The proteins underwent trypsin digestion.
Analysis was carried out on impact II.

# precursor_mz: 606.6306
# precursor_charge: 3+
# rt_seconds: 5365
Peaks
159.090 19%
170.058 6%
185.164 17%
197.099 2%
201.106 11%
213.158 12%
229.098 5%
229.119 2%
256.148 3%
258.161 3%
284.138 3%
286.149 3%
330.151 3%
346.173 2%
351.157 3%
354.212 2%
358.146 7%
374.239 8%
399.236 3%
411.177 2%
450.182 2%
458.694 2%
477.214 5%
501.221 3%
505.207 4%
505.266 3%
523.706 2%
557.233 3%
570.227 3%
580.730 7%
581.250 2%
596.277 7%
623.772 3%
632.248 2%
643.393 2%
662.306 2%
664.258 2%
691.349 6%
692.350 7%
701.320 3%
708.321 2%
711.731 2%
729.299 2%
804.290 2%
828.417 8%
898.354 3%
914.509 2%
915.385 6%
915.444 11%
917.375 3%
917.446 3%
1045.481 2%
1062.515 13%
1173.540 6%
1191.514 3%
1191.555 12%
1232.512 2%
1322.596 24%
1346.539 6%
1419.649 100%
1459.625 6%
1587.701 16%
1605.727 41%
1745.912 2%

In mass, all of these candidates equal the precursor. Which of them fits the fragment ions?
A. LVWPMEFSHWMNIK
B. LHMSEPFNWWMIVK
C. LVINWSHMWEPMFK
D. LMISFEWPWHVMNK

Which one? A, LVWPMEFSHWMNIK. b and y ions matched: 12 for A, 1 for B, 2 for C and 0 for D.

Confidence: almost certain, 99%
Ion assignments: [(1419.65, "y11"), (1605.73, "y12"), (1322.60, "y10"), (159.09, "imm W"), (185.16, "a2"), (1587.70, "y12-H2O"), (1062.52, "y8"), (213.16, "b2"), (1191.56, "y9"), (201.11, "int PM-CO"), (915.44, "y7"), (374.24, "y3"), (828.42, "y6"), (596.28, "y9 2+"), (691.35, "y5"), (1173.54, "y9-H2O"), (229.10, "int PM"), (505.21, "int PMEF"), (399.24, "b3"), (701.32, "y11-H2O 2+"), (284.14, "int WP"), (729.30, "int PMEFSH"), (411.18, "int SHW"), (1045.48, "y8-NH3")]